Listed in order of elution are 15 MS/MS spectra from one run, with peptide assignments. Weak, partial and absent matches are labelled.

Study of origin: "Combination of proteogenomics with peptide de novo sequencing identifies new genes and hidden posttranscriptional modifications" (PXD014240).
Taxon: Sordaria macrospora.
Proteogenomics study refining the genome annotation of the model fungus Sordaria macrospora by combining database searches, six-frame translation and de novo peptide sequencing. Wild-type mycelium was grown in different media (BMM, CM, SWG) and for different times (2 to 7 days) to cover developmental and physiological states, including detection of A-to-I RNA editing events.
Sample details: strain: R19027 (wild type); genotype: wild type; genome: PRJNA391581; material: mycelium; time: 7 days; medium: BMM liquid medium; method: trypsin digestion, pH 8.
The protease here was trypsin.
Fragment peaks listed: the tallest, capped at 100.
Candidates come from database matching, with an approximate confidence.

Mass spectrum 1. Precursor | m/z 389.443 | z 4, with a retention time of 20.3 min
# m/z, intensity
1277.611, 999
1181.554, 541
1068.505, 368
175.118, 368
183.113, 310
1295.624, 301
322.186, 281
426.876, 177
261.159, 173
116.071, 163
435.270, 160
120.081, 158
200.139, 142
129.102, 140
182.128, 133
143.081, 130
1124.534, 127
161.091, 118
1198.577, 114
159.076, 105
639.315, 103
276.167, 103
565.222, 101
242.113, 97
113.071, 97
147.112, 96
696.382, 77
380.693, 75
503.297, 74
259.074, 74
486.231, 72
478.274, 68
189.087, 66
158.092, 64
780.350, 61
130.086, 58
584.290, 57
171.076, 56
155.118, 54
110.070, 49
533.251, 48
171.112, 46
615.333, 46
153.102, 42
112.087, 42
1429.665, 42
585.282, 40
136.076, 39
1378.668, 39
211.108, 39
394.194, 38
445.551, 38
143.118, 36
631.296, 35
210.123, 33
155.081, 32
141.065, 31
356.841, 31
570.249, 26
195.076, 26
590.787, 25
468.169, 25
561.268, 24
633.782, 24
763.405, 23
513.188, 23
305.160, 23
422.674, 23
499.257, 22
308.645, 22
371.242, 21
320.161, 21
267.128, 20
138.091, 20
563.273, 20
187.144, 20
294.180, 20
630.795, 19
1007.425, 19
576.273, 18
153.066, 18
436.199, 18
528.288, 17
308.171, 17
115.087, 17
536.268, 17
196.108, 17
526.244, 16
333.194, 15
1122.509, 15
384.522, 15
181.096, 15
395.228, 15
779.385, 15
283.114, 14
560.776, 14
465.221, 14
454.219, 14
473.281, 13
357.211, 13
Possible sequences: unknown

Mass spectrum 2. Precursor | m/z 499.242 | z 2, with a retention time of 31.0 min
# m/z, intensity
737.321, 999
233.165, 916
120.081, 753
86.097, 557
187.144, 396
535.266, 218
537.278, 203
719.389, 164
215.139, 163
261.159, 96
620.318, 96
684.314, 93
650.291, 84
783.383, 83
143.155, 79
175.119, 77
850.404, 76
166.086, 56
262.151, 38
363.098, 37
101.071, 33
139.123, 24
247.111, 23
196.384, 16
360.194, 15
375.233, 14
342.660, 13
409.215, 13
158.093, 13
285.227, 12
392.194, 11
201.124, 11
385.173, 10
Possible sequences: unknown

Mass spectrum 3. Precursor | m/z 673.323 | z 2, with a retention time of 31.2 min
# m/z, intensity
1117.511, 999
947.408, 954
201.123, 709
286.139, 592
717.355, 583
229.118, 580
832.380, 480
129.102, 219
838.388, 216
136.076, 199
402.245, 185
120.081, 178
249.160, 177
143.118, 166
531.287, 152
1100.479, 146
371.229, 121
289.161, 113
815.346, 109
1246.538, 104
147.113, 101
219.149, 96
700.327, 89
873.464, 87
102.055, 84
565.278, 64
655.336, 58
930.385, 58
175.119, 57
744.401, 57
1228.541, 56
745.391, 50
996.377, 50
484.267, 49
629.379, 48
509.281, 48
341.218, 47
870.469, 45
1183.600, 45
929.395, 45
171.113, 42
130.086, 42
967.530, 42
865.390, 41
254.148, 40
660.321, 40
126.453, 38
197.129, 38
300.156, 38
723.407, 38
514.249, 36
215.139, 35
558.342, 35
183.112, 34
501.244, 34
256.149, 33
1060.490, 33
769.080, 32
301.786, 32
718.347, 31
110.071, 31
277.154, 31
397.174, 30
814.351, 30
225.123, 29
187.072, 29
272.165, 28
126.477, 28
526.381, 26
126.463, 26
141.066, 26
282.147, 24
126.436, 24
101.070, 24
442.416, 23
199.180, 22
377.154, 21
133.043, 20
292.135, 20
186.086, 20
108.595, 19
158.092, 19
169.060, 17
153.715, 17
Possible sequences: no peptide assigned
Several fragments fit a peptide of similar m/z: VEGLDDGEELRN, 2+, precursor 673.31. Ions: 229.118: b2+, 286.139: b3+, 289.161: y2+, 402.245: y3+, 514.249: b5+, 531.287: y4+, 717.355: y6+, 815.346: b8+, 832.380: y7+, 947.408: y8+, 1060.490: y9+, 1117.511: y10+

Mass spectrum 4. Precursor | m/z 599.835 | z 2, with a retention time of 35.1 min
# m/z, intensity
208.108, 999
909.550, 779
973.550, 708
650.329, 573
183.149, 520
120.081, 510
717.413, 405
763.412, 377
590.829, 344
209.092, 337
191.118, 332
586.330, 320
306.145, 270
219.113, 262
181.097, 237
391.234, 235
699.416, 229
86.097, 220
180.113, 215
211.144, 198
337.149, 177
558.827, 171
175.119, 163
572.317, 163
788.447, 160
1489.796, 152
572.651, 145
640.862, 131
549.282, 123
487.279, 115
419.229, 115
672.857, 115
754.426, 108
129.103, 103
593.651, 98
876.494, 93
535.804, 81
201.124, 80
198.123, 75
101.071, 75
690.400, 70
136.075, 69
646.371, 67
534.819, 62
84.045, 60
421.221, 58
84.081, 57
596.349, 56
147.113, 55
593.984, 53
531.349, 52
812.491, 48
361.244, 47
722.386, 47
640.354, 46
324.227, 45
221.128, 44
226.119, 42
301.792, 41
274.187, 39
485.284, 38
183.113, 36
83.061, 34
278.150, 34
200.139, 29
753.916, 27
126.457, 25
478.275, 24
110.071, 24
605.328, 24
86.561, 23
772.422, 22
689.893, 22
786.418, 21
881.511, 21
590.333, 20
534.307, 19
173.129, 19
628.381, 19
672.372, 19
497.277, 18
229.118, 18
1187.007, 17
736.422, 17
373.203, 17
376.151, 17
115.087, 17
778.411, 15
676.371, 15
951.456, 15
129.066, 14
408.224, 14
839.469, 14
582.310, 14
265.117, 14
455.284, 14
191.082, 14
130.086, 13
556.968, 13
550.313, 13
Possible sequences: unidentified

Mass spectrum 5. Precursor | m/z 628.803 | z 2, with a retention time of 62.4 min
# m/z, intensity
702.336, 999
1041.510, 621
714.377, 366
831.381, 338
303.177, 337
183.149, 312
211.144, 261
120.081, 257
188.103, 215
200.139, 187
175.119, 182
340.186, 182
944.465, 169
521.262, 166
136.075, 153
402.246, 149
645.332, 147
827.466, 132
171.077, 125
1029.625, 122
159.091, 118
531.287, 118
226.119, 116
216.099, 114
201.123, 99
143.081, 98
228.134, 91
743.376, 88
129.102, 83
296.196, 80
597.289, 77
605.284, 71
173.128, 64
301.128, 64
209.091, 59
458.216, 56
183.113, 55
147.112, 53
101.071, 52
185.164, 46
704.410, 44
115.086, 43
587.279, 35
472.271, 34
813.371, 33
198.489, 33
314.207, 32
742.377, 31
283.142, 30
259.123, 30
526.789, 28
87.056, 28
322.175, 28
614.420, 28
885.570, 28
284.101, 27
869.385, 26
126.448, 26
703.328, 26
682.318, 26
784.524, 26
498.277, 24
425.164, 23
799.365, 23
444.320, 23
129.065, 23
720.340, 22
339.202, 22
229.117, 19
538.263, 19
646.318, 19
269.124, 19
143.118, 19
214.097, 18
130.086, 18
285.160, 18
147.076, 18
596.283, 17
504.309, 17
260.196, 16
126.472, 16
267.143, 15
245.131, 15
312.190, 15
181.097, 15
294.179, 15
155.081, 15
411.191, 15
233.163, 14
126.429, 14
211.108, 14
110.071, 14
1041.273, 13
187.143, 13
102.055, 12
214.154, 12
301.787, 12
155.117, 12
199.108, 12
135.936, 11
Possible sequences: unassigned

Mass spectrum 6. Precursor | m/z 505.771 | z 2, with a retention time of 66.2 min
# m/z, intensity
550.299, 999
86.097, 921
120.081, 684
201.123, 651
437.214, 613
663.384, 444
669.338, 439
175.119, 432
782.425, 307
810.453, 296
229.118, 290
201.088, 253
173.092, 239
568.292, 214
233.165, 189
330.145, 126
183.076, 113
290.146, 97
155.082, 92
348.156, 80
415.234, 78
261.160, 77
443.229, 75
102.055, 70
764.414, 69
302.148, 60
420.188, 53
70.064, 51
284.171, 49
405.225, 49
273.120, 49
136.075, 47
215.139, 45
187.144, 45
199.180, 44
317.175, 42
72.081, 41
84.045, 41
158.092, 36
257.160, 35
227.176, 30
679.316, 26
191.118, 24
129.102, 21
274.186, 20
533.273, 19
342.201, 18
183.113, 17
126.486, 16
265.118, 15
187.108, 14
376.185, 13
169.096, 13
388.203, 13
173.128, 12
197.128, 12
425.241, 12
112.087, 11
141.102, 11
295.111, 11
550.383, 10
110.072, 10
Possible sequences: unidentified

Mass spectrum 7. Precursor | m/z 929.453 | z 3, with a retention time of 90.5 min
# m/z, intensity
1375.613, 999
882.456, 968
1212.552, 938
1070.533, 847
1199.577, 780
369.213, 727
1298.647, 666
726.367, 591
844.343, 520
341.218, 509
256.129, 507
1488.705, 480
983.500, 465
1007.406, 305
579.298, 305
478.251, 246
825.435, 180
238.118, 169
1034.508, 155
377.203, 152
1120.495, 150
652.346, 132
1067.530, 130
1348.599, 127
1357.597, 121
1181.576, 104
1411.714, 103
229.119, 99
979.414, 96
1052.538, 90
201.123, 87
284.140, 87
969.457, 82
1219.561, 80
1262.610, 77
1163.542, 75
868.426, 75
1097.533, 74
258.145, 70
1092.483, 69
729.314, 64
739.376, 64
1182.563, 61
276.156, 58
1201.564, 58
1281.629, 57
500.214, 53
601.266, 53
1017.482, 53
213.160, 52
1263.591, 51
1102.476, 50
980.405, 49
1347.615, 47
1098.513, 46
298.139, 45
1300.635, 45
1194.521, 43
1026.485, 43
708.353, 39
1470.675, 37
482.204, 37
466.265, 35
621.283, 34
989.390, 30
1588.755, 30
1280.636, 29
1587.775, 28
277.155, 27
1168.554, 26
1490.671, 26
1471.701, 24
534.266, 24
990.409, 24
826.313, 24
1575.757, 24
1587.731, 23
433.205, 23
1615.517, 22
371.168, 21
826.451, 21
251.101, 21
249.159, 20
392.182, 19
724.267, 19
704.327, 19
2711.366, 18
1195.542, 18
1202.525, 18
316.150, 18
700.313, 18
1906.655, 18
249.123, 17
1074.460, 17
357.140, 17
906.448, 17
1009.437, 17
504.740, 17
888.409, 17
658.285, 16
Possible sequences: not identified

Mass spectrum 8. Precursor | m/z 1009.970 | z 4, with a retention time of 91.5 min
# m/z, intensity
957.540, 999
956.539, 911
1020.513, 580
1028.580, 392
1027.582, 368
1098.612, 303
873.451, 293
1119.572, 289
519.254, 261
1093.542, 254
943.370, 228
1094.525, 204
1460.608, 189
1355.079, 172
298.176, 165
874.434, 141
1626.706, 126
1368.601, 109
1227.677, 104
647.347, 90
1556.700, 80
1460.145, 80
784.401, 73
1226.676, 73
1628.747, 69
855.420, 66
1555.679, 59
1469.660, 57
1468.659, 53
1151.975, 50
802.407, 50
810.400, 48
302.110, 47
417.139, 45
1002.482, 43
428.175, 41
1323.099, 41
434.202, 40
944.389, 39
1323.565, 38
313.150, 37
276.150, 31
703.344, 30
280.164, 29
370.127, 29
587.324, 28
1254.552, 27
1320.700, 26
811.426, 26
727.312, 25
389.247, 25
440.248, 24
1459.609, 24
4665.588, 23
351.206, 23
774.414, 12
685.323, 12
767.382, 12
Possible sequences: unidentified
Several fragments fit a peptide of similar m/z: VGYNPATVAFVPISGFNGDNM[+15.9949]LEASTNC[+57.0215]PWYKGWEK, 4+, precursor 1009.72. Ions: 434.202: b4+, 519.254: y4+, 647.347: y5+, 703.344: b7+, 802.407: b8+, 873.451: b9+, 1020.513: b10+, 1093.542: y8+, 1468.659: y11+

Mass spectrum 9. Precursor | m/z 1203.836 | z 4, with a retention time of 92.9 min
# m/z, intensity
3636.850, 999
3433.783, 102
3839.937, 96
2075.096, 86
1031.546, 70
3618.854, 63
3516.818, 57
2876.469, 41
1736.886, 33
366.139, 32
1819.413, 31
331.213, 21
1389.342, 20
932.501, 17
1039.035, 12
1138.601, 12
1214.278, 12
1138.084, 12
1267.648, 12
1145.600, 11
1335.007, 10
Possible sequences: none found

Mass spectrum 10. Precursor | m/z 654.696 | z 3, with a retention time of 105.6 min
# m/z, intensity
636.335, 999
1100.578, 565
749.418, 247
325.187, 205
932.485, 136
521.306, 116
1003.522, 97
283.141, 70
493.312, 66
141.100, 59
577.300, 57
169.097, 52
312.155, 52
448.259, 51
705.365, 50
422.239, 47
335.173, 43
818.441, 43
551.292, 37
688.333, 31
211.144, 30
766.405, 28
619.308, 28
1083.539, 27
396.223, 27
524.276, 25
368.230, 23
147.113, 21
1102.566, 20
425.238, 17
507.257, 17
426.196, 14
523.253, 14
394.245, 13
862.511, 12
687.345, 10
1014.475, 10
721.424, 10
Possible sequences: unknown

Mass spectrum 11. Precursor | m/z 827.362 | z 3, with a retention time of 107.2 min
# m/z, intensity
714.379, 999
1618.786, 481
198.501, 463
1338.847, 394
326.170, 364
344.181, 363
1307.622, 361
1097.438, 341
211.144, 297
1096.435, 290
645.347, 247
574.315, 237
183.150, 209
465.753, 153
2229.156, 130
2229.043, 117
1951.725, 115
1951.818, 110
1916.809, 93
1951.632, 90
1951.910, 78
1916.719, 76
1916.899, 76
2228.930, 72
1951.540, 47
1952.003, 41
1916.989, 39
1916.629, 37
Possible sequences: unassigned

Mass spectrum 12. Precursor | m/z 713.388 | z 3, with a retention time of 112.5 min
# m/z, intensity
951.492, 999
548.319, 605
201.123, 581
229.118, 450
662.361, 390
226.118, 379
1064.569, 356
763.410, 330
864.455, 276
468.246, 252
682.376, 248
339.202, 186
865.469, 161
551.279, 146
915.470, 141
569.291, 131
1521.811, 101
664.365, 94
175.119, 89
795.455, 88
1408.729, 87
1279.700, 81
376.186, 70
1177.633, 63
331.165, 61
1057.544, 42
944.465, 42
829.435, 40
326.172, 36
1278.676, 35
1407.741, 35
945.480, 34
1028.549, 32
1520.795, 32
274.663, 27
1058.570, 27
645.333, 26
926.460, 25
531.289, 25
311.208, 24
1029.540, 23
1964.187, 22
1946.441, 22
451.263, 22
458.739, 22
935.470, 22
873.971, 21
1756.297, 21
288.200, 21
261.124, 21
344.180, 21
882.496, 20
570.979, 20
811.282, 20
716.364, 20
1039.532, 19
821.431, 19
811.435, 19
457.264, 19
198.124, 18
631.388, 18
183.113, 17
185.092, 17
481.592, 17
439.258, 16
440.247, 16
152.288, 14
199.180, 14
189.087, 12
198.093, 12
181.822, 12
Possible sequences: unidentified

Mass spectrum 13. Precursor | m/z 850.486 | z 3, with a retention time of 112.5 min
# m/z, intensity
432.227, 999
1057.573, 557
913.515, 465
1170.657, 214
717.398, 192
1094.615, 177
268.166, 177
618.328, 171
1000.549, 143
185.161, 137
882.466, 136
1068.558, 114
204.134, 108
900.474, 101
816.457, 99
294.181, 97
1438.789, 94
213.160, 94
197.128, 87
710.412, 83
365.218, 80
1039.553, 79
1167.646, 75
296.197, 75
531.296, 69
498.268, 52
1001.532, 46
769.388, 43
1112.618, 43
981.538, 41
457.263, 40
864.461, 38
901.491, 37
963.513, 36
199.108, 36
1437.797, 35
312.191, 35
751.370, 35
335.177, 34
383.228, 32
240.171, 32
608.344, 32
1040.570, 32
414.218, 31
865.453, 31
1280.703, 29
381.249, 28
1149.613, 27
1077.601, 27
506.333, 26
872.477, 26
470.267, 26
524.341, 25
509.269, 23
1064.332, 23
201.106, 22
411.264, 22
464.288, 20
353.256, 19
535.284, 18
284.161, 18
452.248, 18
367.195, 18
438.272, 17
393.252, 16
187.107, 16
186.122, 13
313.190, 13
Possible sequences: unidentified

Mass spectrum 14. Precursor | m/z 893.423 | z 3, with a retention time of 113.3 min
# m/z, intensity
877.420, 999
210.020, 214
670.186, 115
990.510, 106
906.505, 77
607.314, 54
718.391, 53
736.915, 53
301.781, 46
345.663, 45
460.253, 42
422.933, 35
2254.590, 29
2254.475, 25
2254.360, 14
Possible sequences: none found

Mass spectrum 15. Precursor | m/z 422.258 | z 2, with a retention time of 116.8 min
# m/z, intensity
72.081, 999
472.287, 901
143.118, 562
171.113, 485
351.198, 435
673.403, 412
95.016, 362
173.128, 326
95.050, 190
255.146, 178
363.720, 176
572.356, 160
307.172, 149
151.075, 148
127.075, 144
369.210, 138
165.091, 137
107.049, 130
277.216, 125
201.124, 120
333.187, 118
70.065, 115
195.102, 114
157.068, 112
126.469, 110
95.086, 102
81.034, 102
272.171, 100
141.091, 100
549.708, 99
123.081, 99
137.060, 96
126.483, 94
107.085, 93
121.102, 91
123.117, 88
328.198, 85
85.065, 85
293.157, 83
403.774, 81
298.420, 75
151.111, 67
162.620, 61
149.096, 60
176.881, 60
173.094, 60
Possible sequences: no peptide assigned